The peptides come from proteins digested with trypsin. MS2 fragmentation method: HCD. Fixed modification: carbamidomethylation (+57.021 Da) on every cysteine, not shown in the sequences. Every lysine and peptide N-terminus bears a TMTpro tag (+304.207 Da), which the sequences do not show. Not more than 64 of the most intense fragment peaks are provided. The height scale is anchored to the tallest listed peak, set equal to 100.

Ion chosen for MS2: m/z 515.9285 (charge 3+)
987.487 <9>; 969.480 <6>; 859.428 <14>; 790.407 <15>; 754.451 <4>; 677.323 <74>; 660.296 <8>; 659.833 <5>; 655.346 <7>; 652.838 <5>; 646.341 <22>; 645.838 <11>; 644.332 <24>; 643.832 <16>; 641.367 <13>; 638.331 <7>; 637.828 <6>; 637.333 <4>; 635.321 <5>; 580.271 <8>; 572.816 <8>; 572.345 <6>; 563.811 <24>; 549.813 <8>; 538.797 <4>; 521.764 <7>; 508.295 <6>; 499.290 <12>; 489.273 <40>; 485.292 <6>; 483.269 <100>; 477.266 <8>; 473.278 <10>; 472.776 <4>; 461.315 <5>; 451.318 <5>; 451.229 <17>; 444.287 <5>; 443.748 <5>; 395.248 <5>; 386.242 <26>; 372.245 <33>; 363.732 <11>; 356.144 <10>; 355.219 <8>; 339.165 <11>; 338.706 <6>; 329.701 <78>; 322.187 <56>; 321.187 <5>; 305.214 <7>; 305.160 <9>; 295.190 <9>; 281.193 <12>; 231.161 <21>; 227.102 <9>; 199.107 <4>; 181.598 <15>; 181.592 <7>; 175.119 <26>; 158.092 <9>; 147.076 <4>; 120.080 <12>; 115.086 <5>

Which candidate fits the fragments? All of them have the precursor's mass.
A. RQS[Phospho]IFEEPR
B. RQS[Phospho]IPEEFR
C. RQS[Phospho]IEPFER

Answer: B

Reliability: secure
Annotation:
- y1 +R, 175.119
- y2 +F, 322.187
- y3 +E, 451.229
- y4 +E, 580.271
- y5 +P, 677.323
- y5²⁺, 339.165
- y6 +I, 790.407
- b1 +R, 461.315
- b1²⁺, 231.161
- b2²⁺ +Q, 295.190
- y1-NH3, 158.092
- y2-NH3, 305.160
- y5-NH3, 660.296
- y7-H3PO4, 859.428
- y8-H3PO4, 987.487
- b2-NH3, 572.345
- b3-H3PO4²⁺, 329.701
- b4-H3PO4²⁺, 386.242
- b6-H3PO4²⁺, 499.290
- b7-H3PO4²⁺, 563.811
- precursor-H3PO4³⁺, 483.269
- internal PE-CO, 199.107
- internal PE, 227.102
- internal PEE, 356.144
- immonium F, 120.080
- intact tag, 305.214